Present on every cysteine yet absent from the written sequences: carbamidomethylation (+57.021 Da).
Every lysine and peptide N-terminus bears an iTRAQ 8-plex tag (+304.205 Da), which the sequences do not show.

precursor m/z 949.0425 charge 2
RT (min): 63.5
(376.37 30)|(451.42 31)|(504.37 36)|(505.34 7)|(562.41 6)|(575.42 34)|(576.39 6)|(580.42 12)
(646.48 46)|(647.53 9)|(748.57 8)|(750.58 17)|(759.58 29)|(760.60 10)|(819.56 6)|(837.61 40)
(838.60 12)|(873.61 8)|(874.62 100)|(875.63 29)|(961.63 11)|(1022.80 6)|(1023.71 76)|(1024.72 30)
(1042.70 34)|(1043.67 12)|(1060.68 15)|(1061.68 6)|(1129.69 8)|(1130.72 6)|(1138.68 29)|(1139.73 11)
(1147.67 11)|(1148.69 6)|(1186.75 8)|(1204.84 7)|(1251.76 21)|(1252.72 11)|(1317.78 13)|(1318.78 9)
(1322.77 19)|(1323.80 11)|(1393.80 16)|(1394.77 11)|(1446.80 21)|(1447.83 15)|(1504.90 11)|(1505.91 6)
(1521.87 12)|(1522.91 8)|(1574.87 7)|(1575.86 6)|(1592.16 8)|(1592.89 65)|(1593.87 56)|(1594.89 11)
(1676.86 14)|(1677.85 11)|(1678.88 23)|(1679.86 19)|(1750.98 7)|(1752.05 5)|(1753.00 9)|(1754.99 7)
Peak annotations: 451.42 = y1 +K, 580.42 = y2 +E, 750.58 = y4 +GL, 837.61 = y5 +S, 1023.71 = y7 +SV, 1138.68 = y8 +D, 1251.76 = y9 +L, 1322.77 = y10 +A, 1393.80 = y11 +A, 1521.87 = y12 +Q, 376.37 = b1 +A, 504.37 = b2 +Q, 575.42 = b3 +A, 646.48 = b4 +A, 759.58 = b5 +L, 874.62 = b6 +D, 961.63 = b7 +S, 1060.68 = b8 +V, 1147.67 = b9 +S, 1204.84 = b10 +G, 1317.78 = b11 +L, 1446.80 = b12 +E, 562.41 = y2-H2O, 819.56 = y5-H2O, 1504.90 = y12-NH3, 1042.70 = b8-H2O, 1129.69 = b9-H2O, 1186.75 = b10-H2O, 505.34 = b2 isotope, 576.39 = b3 isotope, 647.53 = b4 isotope, 760.60 = b5 isotope, 838.60 = y5 isotope, 875.63 = b6 isotope, 1024.72 = y7 isotope, 1061.68 = b8 isotope, 1139.73 = y8 isotope, 1148.69 = b9 isotope, 1252.72 = y9 isotope, 1318.78 = b11 isotope, 1323.80 = y10 isotope, 1394.77 = y11 isotope, 1447.83 = b12 isotope, 1505.91 = y12-NH3 isotope, 1522.91 = y12 isotope
Peptide matches:
  AQAALDSVSGLEK (99%)
Mods: only the fixed ones | Order taken from the database: none

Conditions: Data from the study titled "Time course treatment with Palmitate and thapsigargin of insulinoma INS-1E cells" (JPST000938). Sample organism: Rattus rattus. Proteins were subjected to digestion with trypsin. Peptides were fragmented with CID and the spectra were recorded on LTQ Orbitrap Velos. Fragment tolerance: 0.5 m/z.